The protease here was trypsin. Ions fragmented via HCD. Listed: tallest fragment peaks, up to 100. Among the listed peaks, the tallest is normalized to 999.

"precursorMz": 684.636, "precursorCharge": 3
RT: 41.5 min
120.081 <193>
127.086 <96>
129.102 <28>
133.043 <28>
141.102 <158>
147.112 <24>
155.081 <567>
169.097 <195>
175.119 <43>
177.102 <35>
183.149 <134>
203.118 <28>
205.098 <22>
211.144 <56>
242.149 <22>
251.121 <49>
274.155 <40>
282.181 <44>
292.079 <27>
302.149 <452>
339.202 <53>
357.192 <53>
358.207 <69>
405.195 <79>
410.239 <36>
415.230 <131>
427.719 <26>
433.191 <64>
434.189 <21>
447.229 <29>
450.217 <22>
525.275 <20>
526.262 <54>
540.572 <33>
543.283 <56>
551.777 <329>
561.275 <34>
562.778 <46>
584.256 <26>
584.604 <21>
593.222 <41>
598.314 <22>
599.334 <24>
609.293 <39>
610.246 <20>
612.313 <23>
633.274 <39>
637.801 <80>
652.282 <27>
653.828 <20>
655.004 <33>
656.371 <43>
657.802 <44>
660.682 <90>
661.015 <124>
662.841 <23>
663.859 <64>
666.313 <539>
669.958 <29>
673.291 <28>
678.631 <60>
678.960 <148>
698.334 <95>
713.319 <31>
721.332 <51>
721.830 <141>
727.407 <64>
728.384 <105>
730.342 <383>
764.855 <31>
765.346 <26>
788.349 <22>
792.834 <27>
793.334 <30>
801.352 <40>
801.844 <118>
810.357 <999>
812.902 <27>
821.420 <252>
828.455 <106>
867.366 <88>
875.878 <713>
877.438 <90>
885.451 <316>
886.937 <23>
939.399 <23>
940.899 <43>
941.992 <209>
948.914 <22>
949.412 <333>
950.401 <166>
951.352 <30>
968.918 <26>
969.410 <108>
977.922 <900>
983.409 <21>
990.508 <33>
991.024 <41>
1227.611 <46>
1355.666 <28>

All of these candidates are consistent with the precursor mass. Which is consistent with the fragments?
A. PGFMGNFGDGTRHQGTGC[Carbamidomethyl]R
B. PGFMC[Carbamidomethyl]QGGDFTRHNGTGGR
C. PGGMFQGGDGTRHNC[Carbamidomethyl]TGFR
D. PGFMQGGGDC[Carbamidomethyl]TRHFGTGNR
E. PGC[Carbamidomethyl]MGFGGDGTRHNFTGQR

B fits best.

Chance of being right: 99%
Peak labels:
- imm F, 120.081
- a2+, 127.086
- imm C(cam), 133.043
- b2+, 155.081
- y1+, 175.119
- int(GF-CO), 177.102
- int(GF), 205.098
- a3+, 274.155
- int(MC[Carbamidomethyl]), 292.079
- b3+, 302.149
- a4+, 405.195
- y8++, 427.719
- b4+, 433.191
- y5+, 447.229
- y10++, 551.777
- y6+, 561.275
- y16+++, 584.256
- b5+, 593.222
- y11++, 609.293
- y17+++, 633.274
- y12++, 637.801
- y18+++, 652.282
- y13-NH3++, 657.802
- y13++, 666.313
- precursor-H2O+++, 678.631
- precursor-NH3+++, 678.960
- y7+, 698.334
- y14-H2O++, 721.332
- y14-NH3++, 721.830
- y14++, 730.342
- y15-H2O++, 801.352
- y15-NH3++, 801.844
- y15++, 810.357
- y16-NH3++, 867.366
- y16++, 875.878
- b18++, 939.399
- y17-NH3++, 940.899
- y17++, 949.412
- y18-H2O++, 968.918
- y18-NH3++, 969.410
- y18++, 977.922